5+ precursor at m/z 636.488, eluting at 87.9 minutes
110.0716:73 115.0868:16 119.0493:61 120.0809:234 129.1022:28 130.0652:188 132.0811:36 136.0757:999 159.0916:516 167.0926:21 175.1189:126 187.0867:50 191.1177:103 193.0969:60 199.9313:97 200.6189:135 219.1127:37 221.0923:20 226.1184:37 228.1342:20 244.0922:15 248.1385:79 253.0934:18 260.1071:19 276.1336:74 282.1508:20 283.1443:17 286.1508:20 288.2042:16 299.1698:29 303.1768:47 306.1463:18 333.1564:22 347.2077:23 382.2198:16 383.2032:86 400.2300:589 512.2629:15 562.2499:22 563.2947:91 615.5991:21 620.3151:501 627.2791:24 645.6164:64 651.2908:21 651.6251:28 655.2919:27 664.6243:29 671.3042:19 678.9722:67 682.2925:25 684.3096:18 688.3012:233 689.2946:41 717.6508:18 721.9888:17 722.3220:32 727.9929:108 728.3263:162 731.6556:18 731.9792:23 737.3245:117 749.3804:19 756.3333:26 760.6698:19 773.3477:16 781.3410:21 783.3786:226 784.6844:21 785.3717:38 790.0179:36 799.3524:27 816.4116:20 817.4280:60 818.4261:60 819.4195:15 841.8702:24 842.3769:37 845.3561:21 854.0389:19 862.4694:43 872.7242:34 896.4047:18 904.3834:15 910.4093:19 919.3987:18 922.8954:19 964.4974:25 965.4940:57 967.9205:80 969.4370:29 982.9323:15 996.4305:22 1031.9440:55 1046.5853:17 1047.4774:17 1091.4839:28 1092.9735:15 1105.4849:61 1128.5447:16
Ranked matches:
- AFGVHDQSH(+57.02)SFQFHHDQFWYGYPQR (0.25)
- AFGVHDQSHSFQFH(+57.02)HDQFWYGYPQR (0.15)
- AFGVHDQSHSFQFHH(+57.02)DQFWYGYPQR (0.10)
- (+57.02)-AFGVHDQSHSFQFHHDQFWYGYPQR (0.10)
The doubt is over which residue is modified.
Observed mass: 3177.404 Da
Peak identities under the best match: imm. Y = 136.08, y3 = 400.23, imm. W = 159.09, y5 = 620.32, imm. F = 120.08, b17+++ = 688.30, y6 = 783.38, y3++ = 200.62, y1 = 175.12, b18+++ = 737.32, a2 = 191.12, y4 = 563.29, y3-NH3 = 383.20, b16++ = 967.92, a3 = 248.14, b3 = 276.13, imm. H = 110.07, b16+++ = 645.62, b18++ = 1105.48, internal-YG-CO = 193.10, b17++ = 1031.94, y2 = 303.18, b8 = 842.38, b2 = 219.11, internal-PQ = 226.12, b19+++ = 799.35, b14++ = 841.87, b10++ = 562.25, y2-NH3 = 286.15, y4++ = 282.15, internal-YG = 221.09, y10-H2O++ = 671.30, b15++ = 910.41, internal-HD = 253.09, y3-H2O = 382.22, b13++ = 773.35, internal-DQ = 244.09, b5 = 512.26

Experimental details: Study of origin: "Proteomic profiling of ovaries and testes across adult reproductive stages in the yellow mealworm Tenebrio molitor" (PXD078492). The sample analysed here came from Tenebrio molitor. Gonad proteins digested to peptides; EASY-nLC 1200 with C18 trap and 15 cm analytical column, 120-min gradient, Q Exactive HF, data-dependent acquisition. The protease here was trypsin. Note that the data were acquired on Q Exactive HF with HCD fragmentation.